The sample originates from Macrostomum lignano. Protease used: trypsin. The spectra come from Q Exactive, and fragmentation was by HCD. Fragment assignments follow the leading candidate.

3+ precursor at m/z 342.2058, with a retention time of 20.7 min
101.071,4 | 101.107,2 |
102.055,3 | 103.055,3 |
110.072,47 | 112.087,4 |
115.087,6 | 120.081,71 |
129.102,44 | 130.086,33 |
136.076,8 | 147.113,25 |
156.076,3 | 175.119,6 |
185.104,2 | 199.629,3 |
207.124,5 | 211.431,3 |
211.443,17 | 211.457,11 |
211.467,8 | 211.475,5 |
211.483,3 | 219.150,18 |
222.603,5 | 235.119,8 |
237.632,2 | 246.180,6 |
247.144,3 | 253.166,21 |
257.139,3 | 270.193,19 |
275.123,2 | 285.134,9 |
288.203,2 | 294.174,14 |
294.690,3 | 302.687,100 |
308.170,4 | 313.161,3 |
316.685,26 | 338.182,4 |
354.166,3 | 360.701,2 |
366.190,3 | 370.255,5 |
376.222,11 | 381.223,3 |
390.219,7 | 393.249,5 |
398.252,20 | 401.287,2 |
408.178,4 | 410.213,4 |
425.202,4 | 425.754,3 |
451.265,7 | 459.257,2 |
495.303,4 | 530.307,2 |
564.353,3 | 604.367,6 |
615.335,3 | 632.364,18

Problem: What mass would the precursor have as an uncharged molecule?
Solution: (m/z − 1.00728) × 3 = 1023.596 Da.

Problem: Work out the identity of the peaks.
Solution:
147.113,y1 +K
246.180,y2 +V
393.249,y3 +F
530.307,y4 +H
270.193,b2 +LR
398.252,b3 +Q
199.629,b3 2+
495.303,b4 +P
632.364,b5 +H
316.685,b5 2+
390.219,b6 2+ +F
129.102,y1-H2O
130.086,y1-NH3
376.222,y3-NH3
253.166,b2-NH3
381.223,b3-NH3
615.335,b5-NH3
308.170,b5-NH3 2+
370.255,a3
604.367,a5
207.124,internal PH-CO
219.150,internal FV-CO
235.119,internal PH
247.144,internal FV
257.139,internal HF-CO
285.134,internal HF
101.071,imm. Q
101.107,imm. K
110.072,imm. H
112.087,imm. R-NH3
120.081,imm. F

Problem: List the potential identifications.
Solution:
- LRQPHFVK: confident

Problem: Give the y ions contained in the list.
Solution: y1, y2, y3 and y4.